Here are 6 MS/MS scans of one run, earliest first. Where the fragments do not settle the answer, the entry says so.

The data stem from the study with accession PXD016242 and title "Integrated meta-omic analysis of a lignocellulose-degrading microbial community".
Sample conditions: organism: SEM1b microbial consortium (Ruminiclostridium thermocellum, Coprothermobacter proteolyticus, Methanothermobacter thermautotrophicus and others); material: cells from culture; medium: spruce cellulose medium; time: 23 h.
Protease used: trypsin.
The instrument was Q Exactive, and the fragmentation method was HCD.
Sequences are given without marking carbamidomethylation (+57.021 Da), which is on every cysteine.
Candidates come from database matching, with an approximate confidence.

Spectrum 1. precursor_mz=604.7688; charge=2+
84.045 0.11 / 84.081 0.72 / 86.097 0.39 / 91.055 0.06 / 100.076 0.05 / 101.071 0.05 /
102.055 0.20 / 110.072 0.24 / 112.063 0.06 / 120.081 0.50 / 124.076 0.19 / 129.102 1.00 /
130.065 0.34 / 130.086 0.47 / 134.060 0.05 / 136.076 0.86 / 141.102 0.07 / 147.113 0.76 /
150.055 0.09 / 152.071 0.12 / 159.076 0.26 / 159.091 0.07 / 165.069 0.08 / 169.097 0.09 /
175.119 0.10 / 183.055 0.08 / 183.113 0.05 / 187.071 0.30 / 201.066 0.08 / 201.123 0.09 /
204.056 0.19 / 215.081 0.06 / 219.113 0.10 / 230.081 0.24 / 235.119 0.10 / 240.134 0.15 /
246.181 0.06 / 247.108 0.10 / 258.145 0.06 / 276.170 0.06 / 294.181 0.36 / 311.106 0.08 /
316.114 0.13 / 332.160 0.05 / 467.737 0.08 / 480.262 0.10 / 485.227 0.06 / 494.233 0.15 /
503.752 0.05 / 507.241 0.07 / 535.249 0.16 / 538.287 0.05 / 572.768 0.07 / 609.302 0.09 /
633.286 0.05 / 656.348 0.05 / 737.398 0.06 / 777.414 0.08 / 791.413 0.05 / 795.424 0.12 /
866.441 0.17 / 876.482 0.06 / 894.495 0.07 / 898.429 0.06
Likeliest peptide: no peptide assigned
Observed mass: 1207.523 Da

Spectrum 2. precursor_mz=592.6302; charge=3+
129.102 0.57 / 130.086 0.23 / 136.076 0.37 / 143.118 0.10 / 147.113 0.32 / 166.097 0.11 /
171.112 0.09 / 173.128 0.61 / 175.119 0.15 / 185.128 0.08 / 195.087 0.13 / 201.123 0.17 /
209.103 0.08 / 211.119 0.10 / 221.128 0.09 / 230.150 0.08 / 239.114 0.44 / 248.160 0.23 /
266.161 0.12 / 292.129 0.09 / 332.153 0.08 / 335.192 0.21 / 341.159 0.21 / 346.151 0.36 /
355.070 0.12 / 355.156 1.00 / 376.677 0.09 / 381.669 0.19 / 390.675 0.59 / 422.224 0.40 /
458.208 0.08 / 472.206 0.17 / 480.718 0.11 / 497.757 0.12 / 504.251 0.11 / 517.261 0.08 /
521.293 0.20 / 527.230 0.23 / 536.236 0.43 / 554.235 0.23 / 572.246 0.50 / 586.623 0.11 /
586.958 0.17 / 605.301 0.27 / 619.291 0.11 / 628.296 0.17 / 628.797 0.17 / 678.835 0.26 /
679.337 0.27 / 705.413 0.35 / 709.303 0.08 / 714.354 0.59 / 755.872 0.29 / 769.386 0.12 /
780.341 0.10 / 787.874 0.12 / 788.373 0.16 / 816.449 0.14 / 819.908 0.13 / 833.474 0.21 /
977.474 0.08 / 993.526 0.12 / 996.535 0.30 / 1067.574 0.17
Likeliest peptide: SLM[+15.9949]AFTNPTTNSYRR isolated at M+1
Confidence: 85%
Not ruled out: none in contention
Protein match: Glutamine synthetase, glutamate--ammonia ligase (glnA, B5Y9Y6); Position in protein: 299-313; Observed mass: 1774.869 Da (M+1 peak)
Peak identities: a2 at 173.13 | y12++ at 714.35 | imm Y at 136.08 | y13-CH4SO++ at 755.87 | y11++ isotope at 679.34 | y10++ at 605.30 | y11++ at 678.84 | b2 at 201.12 | y13++ isotope at 788.37 | y1 at 175.12 | y13++ at 787.87 | y8++ at 497.76 | y8-NH3 at 977.47

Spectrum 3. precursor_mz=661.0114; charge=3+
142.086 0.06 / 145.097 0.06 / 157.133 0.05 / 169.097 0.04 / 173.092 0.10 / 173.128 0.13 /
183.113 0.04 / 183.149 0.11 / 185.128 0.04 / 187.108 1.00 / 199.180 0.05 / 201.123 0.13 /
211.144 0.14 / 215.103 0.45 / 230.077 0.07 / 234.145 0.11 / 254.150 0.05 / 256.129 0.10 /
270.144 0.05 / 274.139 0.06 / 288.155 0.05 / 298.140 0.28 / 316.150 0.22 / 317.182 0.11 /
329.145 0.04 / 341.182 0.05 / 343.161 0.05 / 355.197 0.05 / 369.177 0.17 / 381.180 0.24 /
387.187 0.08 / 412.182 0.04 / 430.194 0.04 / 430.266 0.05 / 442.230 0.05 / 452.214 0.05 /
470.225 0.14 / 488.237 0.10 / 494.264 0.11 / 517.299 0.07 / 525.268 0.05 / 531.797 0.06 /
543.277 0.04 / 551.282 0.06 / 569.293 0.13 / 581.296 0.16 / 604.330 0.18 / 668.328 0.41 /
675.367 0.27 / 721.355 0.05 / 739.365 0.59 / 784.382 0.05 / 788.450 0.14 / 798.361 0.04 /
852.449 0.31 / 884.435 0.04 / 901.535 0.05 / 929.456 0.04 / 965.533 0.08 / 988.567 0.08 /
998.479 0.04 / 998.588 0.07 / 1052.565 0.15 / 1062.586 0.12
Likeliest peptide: DVTATVDNLSLIASSIM[+15.9949]SK
Confidence: 75%
Not ruled out: none in contention
Observed mass: 1980.012 Da
Peak identities: a2 at 187.11 | y7 at 739.37 | b2 at 215.10 | y6 at 668.33 | y8 at 852.45 | b3-H2O at 298.14 | y7-CH4SO at 675.37 | y3 at 381.18 | b3 at 316.15 | y6-CH4SO at 604.33 | b4-H2O at 369.18 | y5 at 581.30 | y10 at 1052.57 | y8-CH4SO at 788.45 | b5-H2O at 470.23 | internal VT-CO at 173.13 | b6-H2O at 569.29 | internal VT at 201.12 | y3-CH4SO at 317.18 | y4 at 494.26 | y2 at 234.15 | internal TA at 173.09 | internal TAT-H2O at 256.13 | b5 at 488.24 | b4 at 387.19 | y9 at 965.53 | y10-CH4SO at 988.57 | internal DN at 230.08 | y5-CH4SO at 517.30 | internal TAT at 274.14 | internal TA-CO at 145.10 | a3 at 288.16 | internal VDNL at 442.23 | y9-CH4SO at 901.54 | y7-H2O at 721.36 | y4-CH4SO at 430.27 | internal DNL at 343.16 | internal IA-CO at 157.13 | internal VT-H2O at 183.11 | b10-H2O at 998.48 | internal VDN at 329.15 | internal IA at 185.13 | internal TVDN at 430.19 | b8-H2O at 798.36 | b9 at 929.46

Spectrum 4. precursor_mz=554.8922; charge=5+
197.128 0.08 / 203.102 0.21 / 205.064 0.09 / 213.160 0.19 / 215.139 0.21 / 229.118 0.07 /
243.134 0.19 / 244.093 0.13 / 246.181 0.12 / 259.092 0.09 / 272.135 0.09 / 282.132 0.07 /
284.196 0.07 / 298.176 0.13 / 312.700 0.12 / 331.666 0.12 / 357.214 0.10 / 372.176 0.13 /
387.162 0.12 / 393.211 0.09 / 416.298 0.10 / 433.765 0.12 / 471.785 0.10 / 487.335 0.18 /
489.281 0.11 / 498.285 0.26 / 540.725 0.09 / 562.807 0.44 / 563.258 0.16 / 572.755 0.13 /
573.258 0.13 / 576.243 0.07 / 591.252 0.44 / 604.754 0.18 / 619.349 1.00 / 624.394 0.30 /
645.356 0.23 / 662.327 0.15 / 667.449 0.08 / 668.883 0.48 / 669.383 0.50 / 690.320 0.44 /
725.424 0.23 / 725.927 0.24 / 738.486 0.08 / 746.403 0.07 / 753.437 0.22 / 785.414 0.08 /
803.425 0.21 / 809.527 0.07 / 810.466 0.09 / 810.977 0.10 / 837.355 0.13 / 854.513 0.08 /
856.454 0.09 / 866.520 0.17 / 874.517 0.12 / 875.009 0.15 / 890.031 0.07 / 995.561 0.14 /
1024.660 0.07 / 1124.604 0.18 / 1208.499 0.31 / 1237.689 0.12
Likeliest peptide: ERDGFVMGEGAGILILEELDHALKR isolated at M+2
Confidence: 90%
Not ruled out: none in contention
Protein match: 3-oxoacyl-[acyl-carrier-protein] synthase 2 (SAMN05660923_01068, A0A1H2VBJ3); Position in protein: 224-248; Observed mass: 2769.425 Da (M+2 peak)
Peak identities: y11++ isotope at 669.38 | y11++ at 668.88 | y5 at 624.39 | y12++ isotope at 725.93 | y12++ at 725.42 | y18+++ at 645.36 | y4 at 487.34 | y5++ at 312.70 | y3 at 416.30

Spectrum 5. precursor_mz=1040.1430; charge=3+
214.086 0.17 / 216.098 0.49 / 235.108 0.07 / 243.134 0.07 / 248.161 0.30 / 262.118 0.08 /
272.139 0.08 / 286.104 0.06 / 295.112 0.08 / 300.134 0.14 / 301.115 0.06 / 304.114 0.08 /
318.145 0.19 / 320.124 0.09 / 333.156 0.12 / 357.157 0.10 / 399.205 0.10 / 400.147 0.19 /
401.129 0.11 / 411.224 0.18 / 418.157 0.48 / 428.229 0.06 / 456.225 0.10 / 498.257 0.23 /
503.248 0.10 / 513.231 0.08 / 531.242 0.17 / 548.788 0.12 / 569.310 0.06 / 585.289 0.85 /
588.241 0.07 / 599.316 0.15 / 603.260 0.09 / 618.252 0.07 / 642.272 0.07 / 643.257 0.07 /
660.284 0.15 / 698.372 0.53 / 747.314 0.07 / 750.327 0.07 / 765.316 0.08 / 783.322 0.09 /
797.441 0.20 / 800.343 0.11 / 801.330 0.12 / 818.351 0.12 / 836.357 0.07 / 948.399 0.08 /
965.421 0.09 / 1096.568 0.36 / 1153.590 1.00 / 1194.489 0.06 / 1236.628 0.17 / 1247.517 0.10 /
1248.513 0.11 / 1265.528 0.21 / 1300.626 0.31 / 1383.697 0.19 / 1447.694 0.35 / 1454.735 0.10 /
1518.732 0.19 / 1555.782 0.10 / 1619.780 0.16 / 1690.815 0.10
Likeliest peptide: NTSDIESAFGDGAYATAFM[+15.9949]GPW[+15.9949]VISSYTK
Confidence: 65%
Not ruled out: NTSDIESAFGDGAYATAFM[+15.9949]GP[+15.9949]WVISSYTK (confidence 10%)
These differ only in where the modification sits.
Observed mass: 3117.407 Da
Peak identities (best match): y10 at 1153.59 | y5 at 585.29 | y6 at 698.37 | b2 at 216.10 | b4 at 418.16 | y9 at 1096.57 | y12 at 1447.69 | y11 at 1300.63 | y2 at 248.16 | y4 at 498.26 | b13 at 1265.53 | y7 at 797.44 | b4-H2O at 400.15 | y13 at 1518.73 | y12-CH4SO at 1383.70 | y3 at 411.22 | y11-CH4SO at 1236.63 | b5 at 531.24 | y14 at 1619.78 | b6 at 660.28 | internal PW[+15.9949]VIS at 599.32 | internal PW[+15.9949] at 300.13 | b8-NH3 at 801.33 | b8 at 818.35 | y9++ at 548.79 | b13-NH3 at 1248.51 | b8-H2O at 800.34 | b4-NH3 at 401.13 | a5 at 503.25 | y13-CH4SO at 1454.74 | y15 at 1690.82 | internal GPW[+15.9949]V at 456.23 | b13-H2O at 1247.52 | y14-CH4SO at 1555.78 | internal GPW[+15.9949] at 357.16 | internal PW[+15.9949]V at 399.21 | b9 at 965.42 | internal FGD at 320.12 | internal FM[+15.9949] at 295.11 | b9-NH3 at 948.40 | internal PW[+15.9949]-CO at 272.14 | b5-H2O at 513.23 | internal TSD at 304.11 | b6-H2O at 642.27 | internal AY at 235.11 | b6-NH3 at 643.26 | b7 at 747.31 | internal IE at 243.13 | internal GDGA at 301.12 | b3-NH3 at 286.10 | b12 at 1194.49

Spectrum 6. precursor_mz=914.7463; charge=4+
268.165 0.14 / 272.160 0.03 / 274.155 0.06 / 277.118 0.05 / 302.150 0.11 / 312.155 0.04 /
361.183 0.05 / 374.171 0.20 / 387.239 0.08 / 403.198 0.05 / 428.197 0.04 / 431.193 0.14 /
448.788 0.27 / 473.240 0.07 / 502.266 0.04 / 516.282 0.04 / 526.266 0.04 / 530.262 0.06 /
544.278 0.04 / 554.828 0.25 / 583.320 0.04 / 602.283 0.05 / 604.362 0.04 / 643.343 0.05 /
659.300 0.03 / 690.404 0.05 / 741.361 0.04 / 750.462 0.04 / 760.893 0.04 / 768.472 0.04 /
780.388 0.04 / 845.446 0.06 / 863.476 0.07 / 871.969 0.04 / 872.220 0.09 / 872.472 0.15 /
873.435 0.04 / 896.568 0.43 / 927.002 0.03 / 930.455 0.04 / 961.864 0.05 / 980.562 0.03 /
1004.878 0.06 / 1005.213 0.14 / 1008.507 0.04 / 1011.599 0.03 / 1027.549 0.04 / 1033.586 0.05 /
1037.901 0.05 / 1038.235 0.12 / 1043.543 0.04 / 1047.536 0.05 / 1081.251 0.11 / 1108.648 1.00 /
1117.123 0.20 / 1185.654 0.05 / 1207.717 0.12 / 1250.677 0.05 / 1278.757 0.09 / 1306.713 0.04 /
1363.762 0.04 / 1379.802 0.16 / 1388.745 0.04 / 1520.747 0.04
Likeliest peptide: IGPFEVESALLEHPAVLECAITAVPDPIRGQVVK isolated at M+1
Confidence: 90%
Not ruled out: none in contention
Protein match: AMP-dependent synthetase and ligase (Cthe_0551, A3DCV8); Position in protein: 458-491; Observed mass: 3654.956 Da (M+1 peak)
Peak identities: y10 at 1108.65 | y8 at 896.57 | y8++ at 448.79 | y10++ at 554.83 | internal PFE at 374.17 | y21++ at 1117.12 | y13 at 1379.80 | y32++++ 2nd isotope at 872.47 | b3 at 268.17 | y28+++ isotope at 1005.21 | internal GPFE at 431.19 | y11 at 1207.72 | y29+++ isotope at 1038.24 | internal GPF at 302.15 | y12 at 1278.76 | y32++++ isotope at 872.22 | internal PFEV at 473.24 | y28+++ at 1004.88 | b16++ at 845.45 | internal FE at 277.12 | y29+++ at 1037.90 | y22++ at 1185.65 | y27+++ at 961.86 | y13++ at 690.40 | b6 at 643.34 | internal PFEVE at 602.28 | b5 at 544.28 | y32++++ at 871.97 | a5 at 516.28 | y11++ at 604.36 | b9 at 930.46 | internal VPD at 312.16 | y24++ at 1306.71 | b5-H2O at 526.27 | b10 at 1043.54 | internal SAL at 272.16 | y9 at 1011.60 | y17++ at 927.00